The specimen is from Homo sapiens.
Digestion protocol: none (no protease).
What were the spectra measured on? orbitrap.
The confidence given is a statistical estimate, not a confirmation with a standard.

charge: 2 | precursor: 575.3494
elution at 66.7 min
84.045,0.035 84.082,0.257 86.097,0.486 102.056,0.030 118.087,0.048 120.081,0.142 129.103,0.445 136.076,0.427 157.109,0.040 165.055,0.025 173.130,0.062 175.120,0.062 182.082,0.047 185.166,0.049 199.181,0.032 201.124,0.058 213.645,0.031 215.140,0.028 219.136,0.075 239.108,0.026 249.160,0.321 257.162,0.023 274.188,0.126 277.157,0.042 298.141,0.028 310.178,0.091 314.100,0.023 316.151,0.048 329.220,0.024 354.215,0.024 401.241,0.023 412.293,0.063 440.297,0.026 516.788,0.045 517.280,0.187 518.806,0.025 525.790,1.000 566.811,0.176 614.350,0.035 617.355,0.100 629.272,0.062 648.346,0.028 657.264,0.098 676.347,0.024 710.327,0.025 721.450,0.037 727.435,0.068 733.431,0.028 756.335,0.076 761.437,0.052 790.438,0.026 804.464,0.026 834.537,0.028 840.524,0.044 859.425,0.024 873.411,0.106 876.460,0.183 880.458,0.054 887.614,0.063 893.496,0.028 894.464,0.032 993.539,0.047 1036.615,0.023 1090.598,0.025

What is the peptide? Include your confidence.
#1 LSDIKGLIKY (0.99)

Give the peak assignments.
84.082 imm. K-NH3, 86.097 imm. L/I, 136.076 imm. Y, 173.130 a(2), 182.082 y(1), 201.124 b(2), 298.141 b(3)-H2O, 310.178 y(2), 316.151 b(3), 412.293 int. IKGL, 518.806 y(9)^2, 614.350 b(6), 721.450 y(6), 727.435 b(7), 834.537 y(7), 840.524 b(8), 1036.615 y(9)